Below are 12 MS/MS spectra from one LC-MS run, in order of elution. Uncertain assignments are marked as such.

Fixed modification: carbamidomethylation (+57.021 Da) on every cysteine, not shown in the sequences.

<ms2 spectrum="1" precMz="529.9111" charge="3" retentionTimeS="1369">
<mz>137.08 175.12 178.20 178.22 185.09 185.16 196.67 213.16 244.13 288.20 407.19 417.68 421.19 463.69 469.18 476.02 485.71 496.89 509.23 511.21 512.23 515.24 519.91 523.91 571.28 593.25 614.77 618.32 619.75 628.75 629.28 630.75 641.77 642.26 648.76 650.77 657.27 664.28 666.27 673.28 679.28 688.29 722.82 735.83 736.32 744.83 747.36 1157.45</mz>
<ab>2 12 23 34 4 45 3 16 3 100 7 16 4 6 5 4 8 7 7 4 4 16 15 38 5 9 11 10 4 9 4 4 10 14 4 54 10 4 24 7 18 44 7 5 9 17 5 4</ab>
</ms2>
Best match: no reliable match
Measured neutral mass: 1586.711 Da

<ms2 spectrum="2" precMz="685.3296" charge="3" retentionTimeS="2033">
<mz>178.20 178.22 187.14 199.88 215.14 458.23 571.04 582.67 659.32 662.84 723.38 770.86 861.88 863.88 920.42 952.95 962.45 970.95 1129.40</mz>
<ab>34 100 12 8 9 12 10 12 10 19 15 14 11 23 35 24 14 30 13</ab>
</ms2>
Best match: LTIGEGQQHHLGGAKQAGDV with a calcium ion in place of two protons (+37.947 Da); the site is not settled
Chance of being right: 40%
Measured neutral mass: 2052.967 Da
Fragment annotation: 187.14 [a2+] | 215.14 [b2+] | 723.38 [y14++] | 863.88 [y17++] | 920.42 [y18++] | 962.45 [y19-NH3++] | 970.95 [y19++]

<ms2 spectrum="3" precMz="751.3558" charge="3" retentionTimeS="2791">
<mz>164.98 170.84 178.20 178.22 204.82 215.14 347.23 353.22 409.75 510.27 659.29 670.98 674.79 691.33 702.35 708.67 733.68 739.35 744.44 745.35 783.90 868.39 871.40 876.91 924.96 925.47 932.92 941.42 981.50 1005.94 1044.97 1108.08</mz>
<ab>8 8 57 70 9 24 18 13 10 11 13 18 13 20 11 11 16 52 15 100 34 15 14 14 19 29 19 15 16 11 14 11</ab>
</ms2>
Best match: ELKEQQDSPGDKDFLHSLK with a calcium ion in place of two protons (+37.947 Da); the site is not settled
Chance of being right: 40%
Measured neutral mass: 2251.046 Da
Fragment annotation: 215.14 [a2+] | 347.23 [y3+] | 353.22 [b3-H2O+] | 691.33 [y12++] | 739.35 [b6-NH3+] | 744.44 [y6+] | 745.35 [precursor-H2O+++] | 868.39 [y15-NH3++] | 871.40 [b7+] | 876.91 [y15++] | 932.92 [y16-NH3++] | 941.42 [y16++] | 1044.97 [b18-NH3++]

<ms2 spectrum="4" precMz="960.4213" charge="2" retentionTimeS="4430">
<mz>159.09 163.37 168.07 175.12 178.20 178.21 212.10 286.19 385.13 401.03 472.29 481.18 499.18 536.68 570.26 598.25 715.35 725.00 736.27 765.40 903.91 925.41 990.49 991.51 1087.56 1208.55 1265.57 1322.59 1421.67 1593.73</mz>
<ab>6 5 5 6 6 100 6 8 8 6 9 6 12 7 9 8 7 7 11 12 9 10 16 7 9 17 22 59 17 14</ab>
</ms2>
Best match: NPDGDVGGPWCYTTNPR(+14.02)
Chance of being right: 80%
Measured neutral mass: 1918.828 Da
Fragment annotation: 159.09 [Imm-W] | 212.10 [b2+] | 286.19 [y2+] | 481.18 [b5-H2O+] | 499.18 [b5+] | 570.26 [a6+] | 598.25 [b6+] | 765.40 [y6+] | 925.41 [y7+] | 1208.55 [y9+] | 1265.57 [y10+] | 1322.59 [y11+] | 1421.67 [y12+] | 1593.73 [y14+]

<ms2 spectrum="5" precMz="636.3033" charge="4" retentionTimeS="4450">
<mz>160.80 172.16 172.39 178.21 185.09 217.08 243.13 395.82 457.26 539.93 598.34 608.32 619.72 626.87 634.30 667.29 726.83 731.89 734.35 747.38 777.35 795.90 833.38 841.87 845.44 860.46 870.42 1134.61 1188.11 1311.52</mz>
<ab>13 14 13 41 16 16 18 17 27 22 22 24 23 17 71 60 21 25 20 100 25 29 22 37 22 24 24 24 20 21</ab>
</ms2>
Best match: HYYIGIIETTW(+15.99)DYASDHGEKK
Chance of being right: 35%
Measured neutral mass: 2541.184 Da
Fragment annotation: 243.13 [internal IE] | 598.34 [y5+] | 634.30 [b5+] | 667.29 [y11-H2O++] | 726.83 [y12++] | 747.38 [b6+] | 777.35 [y13++] | 841.87 [y14++] | 860.46 [b7+]

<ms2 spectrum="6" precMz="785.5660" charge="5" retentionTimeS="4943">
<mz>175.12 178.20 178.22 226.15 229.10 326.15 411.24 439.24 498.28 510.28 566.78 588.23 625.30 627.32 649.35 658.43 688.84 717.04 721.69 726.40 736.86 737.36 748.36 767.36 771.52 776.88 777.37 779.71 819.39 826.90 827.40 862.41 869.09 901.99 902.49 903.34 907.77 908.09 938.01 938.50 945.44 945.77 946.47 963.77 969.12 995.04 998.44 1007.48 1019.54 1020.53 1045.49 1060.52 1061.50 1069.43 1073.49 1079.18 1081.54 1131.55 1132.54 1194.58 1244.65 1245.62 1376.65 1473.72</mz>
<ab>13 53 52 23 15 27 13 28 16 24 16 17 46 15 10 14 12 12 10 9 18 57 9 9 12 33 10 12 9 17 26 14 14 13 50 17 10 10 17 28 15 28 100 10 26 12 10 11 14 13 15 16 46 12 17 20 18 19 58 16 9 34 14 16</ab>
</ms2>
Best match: no confident match
Measured neutral mass: 3922.794 Da

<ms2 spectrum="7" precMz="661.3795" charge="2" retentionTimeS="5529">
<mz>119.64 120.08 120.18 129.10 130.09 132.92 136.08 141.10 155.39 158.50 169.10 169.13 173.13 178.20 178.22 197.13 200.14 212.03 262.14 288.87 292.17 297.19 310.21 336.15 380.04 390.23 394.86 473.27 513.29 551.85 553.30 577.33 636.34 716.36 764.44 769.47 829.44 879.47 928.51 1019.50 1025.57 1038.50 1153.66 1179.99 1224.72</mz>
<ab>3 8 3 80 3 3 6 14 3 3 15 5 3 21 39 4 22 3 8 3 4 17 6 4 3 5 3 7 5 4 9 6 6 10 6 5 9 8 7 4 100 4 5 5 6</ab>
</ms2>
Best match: PAKPVLYYKDK
Chance of being right: 99%
Elemental formula: C64H100N14O16
Matched intensity: 75%
Measured neutral mass: 1320.744 Da
Specificity: one end was not made by the enzyme
Order taken from the database: D10-K11
Fragment annotation: 129.10 [y1-H2O+] | 130.09 [y1-NH3+] | 136.08 [Imm-Y] | 141.10 [a2+] | 169.10 [b2+] | 169.13 [internal PV-CO] | 197.13 [internal PV] | 200.14 [internal AK] | 262.14 [y2+] | 292.17 [internal YK] | 297.19 [b3+] | 310.21 [internal PVL] | 390.23 [y3+] | 473.27 [internal PVLY] | 513.29 [y8++] | 553.30 [y4+] | 577.33 [y9++] | 636.34 [internal PVLYY] | 716.36 [y5+] | 764.44 [internal PVLYYK] | 769.47 [b7+] | 829.44 [y6+] | 928.51 [y7+] | 1025.57 [y8+] | 1153.66 [y9+] | 1224.72 [y10+]

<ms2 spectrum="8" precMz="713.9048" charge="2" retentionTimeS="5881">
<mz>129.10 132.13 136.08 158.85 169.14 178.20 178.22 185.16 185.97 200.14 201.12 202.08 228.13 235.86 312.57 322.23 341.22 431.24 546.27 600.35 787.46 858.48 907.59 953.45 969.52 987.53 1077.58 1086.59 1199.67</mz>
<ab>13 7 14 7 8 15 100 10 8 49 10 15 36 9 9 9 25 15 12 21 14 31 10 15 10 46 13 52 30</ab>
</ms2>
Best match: NIIVEALKDQQR
Chance of being right: 99%
Elemental formula: C61H107N19O20
Matched intensity: 53%
Measured neutral mass: 1425.795 Da
Specificity: one end was not made by the enzyme
Order taken from the database: N1-I2, A6-K8, Q10-R12
Fragment annotation: 200.14 [a2+] | 228.13 [b2+] | 341.22 [b3+] | 431.24 [y3+] | 546.27 [y4+] | 600.35 [y10++] | 858.48 [y7+] | 969.52 [y8-H2O+] | 987.53 [y8+] | 1086.59 [y9+] | 1199.67 [y10+]

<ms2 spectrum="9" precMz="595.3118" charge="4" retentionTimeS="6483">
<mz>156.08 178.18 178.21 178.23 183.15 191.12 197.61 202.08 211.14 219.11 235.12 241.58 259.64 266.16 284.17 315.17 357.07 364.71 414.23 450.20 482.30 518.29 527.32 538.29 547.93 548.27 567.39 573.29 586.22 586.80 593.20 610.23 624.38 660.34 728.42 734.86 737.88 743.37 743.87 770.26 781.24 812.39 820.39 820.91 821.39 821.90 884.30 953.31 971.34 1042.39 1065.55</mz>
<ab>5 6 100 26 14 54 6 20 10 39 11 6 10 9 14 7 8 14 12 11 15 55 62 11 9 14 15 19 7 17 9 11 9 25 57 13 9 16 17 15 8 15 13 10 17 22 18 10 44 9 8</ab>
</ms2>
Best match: KGEVLPLPEANFPSFPLPHHK + an aluminium ion in place of three protons (+23.958 Da) (site open)
Chance of being right: 90%
Measured neutral mass: 2377.218 Da
Fragment annotation: 259.64 [y4++] | 266.16 [y2-H2O+] | 284.17 [y2+] | 315.17 [b3+] | 364.71 [y6++] | 414.23 [b4+] | 518.29 [y4+] | 527.32 [b5+] | 547.93 [y14+++] | 548.27 [y14+++ 13C] | 586.80 [b11++] | 624.38 [b6+] | 660.34 [b12++] | 728.42 [y6+] | 743.37 [b14-H2O++] | 743.87 [b14-NH3++] | 812.39 [y14-H2O++] | 821.39 [y14++] | 821.90 [y14++ 13C]

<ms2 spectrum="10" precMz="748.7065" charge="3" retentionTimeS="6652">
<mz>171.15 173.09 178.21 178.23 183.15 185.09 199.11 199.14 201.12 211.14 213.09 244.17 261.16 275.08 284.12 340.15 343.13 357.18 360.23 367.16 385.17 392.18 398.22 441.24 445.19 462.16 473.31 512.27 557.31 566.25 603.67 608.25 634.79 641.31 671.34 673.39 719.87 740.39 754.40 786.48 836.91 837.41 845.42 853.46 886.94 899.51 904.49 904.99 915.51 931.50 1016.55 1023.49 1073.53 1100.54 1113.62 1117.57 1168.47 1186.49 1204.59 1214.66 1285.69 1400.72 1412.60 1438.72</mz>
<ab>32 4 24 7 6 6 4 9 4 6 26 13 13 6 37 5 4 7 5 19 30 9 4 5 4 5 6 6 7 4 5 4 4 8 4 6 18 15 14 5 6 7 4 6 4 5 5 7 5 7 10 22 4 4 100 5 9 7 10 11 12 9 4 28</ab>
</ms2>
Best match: VVGGCVAYPHSWPW(+31.99)QISLR
Chance of being right: 20%
Could also be: VVGGCVAYPHSW(+31.99)PWQISLR (20%)
Too few site-determining ions to place the modification firmly.
Measured neutral mass: 2243.098 Da
Fragment annotation (top candidate): 171.15 [a2+] | 199.14 [b2+] | 275.08 [internal GGC] | 671.34 [y10++] | 719.87 [y11++] | 836.91 [y13++] | 837.41 [y13++ 13C] | 931.50 [y7+] | 1023.49 [y17++] | 1100.54 [y8-NH3+] | 1117.57 [y8+] | 1438.72 [y11+]

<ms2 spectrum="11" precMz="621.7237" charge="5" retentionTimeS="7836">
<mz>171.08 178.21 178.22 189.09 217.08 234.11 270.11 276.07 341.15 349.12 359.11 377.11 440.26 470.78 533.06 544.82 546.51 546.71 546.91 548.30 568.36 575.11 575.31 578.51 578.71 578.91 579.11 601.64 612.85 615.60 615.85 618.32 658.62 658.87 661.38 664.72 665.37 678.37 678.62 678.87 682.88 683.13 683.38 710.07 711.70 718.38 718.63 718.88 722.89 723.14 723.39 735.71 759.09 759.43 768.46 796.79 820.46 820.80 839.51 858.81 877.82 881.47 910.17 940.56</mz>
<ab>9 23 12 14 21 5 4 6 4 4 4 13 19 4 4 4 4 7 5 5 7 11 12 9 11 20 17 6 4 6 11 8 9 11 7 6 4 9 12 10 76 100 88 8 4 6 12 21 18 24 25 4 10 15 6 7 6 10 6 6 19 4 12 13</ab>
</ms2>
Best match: TDCPGDALFHLLRTWPHFTATVKPRPA
Chance of being right: 99%
Elemental formula: C142H214N40O37S
Matched intensity: 34%
Measured neutral mass: 3103.582 Da
Specificity: one end was not made by the enzyme
Order taken from the database: T1-D2, H10-W15, H17-F18, T21-V22, P24-A27
Fragment annotation: 189.09 [a2+] | 217.08 [b2+] | 270.11 [internal PGD] | 341.15 [internal PGDA] | 349.12 [a3+] | 359.11 [b3-H2O+] | 377.11 [b3+] | 440.26 [y4+] | 470.78 [y9++] | 546.51 [y24^5] | 546.71 [y24^5 13C] | 546.91 [y24^5 13C2] | 568.36 [y5+] | 578.51 [y25^5] | 578.71 [y25^5 13C] | 578.91 [y25^5 13C2] | 579.11 [y25^5 13C3] | 612.85 [y11++] | 618.32 [precursor-NH3^5] | 661.38 [y12++] | 710.07 [y18+++] | 759.09 [y19+++] | 759.43 [y19+++ 13C] | 768.46 [y7+] | 796.79 [y20+++] | 820.46 [y21+++] | 839.51 [y8+] | 858.81 [y22+++] | 877.82 [y23+++] | 910.17 [y24+++] | 940.56 [y9+]

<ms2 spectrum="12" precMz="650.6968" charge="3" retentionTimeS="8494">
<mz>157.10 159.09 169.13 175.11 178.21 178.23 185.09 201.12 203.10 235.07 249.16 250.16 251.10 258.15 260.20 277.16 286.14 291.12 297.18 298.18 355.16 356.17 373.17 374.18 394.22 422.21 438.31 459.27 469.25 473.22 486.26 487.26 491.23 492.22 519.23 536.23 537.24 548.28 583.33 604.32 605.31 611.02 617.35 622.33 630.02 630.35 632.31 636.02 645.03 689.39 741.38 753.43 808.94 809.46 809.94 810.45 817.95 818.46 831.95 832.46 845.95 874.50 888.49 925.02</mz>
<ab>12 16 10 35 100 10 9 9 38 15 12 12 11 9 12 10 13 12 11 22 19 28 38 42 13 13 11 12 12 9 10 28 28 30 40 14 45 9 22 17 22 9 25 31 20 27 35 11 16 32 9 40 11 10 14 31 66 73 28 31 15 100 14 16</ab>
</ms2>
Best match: unknown
Measured neutral mass: 1949.069 Da

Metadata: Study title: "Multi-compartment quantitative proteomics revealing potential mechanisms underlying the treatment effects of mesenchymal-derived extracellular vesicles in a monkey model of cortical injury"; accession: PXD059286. Origin (species): Macaca mulatta. Aged female rhesus monkeys received a cortical injury to the hand area of primary motor cortex and were given intravenous vehicle (PBS) or mesenchymal stromal cell-derived extracellular vesicles; brain tissue, CSF and plasma proteomes were profiled over time. These runs are depleted plasma collected 14 days after injury, before the second infusion, from six monkeys. Sample details: material: depleted plasma; health: cortical injury of primary motor cortex; time: 14 days after injury (before second infusion). The proteins had been digested by trypsin. Fragmentation: HCD; instrument: Orbitrap Fusion Lumos.